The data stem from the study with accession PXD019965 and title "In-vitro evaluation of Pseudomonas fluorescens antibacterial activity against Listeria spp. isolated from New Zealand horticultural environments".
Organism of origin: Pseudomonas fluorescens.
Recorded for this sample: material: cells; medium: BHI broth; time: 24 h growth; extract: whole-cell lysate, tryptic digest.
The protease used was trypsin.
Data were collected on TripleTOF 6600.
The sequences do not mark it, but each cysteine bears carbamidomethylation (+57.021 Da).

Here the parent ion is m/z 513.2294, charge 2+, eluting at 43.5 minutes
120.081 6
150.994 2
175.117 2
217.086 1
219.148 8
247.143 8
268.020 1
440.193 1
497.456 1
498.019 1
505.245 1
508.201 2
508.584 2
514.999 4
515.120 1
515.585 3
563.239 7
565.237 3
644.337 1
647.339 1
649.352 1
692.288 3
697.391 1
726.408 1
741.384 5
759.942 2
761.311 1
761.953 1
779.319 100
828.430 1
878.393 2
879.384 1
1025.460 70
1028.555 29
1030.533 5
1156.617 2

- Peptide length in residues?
  It contains 8 residues.

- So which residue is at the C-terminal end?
  Arginine, i.e. R.

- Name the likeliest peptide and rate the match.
  FVSEPCMR 99%

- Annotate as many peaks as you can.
  175.117 y1; 563.239 y4; 692.288 y5; 779.319 y6; 878.393 y7; 247.143 b2; 761.311 y6-H2O; 219.148 a2; 120.081 immonium F

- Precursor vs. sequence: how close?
  Referenced to the computed m/z of 513.2308, the error is -2.7 ppm.

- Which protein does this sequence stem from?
  DNA mismatch repair protein MutS (mutS, Q3KH79), residues 575 to 582.

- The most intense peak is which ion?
  m/z 779.319 corresponds to y6, i.e. the last 6 residues (SEPCMR), charge 1+.